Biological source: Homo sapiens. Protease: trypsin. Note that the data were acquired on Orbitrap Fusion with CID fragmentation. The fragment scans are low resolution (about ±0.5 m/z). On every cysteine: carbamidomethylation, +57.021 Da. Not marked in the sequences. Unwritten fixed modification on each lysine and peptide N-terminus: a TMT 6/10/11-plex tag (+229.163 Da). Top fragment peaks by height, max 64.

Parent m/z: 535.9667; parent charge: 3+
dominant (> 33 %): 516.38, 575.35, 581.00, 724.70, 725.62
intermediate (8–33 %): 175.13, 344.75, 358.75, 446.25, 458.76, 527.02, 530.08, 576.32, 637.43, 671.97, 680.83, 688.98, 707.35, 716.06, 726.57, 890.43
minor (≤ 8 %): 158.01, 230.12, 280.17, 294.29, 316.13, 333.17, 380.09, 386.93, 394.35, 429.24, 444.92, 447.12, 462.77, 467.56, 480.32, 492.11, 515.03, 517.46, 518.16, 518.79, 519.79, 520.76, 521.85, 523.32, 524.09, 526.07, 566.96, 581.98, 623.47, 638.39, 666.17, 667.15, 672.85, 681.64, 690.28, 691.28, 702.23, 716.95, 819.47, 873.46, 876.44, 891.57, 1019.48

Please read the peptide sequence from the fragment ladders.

Given a precursor m/z of 535.9667 and a charge of 3+, the neutral mass equals 1604.878 Da.

Beginning at water plus a proton (19.018), read the y ions from the C-terminus:
y1 175.13: +156.11 = R
y3 333.17: +158.04 = a gap that could be A + S, or G + T
y4 446.25: +113.08 = L/I
y5 575.35: +129.10 = E
y6 690.28: +114.93 = D
y7 819.47: +129.19 = E
y8 890.43: +70.96 = A
y9 1019.48: +129.05 = E
The whole peptide (MH+) lies 586.41 above the last y ion, matching K(+229.16) with the terminal +229.16

So far the sequence reads KEAEDEL[gap 158.04]R, with masses in place of the unread parts. L is written for L/I.

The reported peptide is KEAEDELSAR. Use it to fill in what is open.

The gap of 158.04 is SA, calculated 158.069.
Its calculated mass is 1604.878 Da, and the precursor gives 1604.878.

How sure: 0.99
Labelled peaks: 516.38 = b5²⁺, 581.00 = b6²⁺, 575.35 = y5, 671.97 = b8-H2O²⁺, 530.08 = prec-H2O³⁺, 358.75 = b2²⁺, 446.25 = y4, 680.83 = b8²⁺, 637.43 = b7²⁺, 458.76 = b4²⁺, 707.35 = b9-H2O²⁺, 175.13 = y1, 890.43 = y8, 576.32 = y5 13C, 690.28 = y6, 819.47 = y7, 316.13 = y3-NH3, 891.57 = y8 13C, 429.24 = y4-NH3, 447.12 = y4 13C, 333.17 = y3, 1019.48 = y9